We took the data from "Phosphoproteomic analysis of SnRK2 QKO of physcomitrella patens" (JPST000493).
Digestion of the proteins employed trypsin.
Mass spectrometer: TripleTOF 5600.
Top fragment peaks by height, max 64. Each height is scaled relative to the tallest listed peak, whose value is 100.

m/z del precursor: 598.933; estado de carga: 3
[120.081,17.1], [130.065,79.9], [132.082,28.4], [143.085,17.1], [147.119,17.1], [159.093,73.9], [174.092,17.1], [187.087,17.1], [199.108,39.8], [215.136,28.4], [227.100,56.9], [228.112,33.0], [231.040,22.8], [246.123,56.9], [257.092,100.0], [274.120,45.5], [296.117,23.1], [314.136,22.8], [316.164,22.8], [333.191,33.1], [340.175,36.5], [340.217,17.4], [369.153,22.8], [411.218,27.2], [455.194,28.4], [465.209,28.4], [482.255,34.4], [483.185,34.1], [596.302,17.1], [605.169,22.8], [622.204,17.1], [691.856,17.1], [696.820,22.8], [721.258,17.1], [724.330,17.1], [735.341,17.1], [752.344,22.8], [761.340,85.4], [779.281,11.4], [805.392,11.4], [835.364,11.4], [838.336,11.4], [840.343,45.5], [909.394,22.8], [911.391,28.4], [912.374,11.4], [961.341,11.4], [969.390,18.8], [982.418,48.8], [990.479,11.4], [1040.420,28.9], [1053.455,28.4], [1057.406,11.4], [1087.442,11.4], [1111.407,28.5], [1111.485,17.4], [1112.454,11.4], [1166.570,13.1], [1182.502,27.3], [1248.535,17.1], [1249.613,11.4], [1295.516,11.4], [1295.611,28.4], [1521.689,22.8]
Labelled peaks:
- 333.191: y2
- 969.390: y5
- 1040.420: y6
- 1182.502: y8
- 1521.689: y11
- 761.340: y11++
- 274.120: b2
- 316.164: y2-NH3
- 752.344: y11-H2O++
- 246.123: a2
- 314.136: internal-SPE
- 159.093: imm. W
Top candidate: WSPELAAAC[Glutathione]EVWK - 35%
Measured neutral mass: 1793.777 Da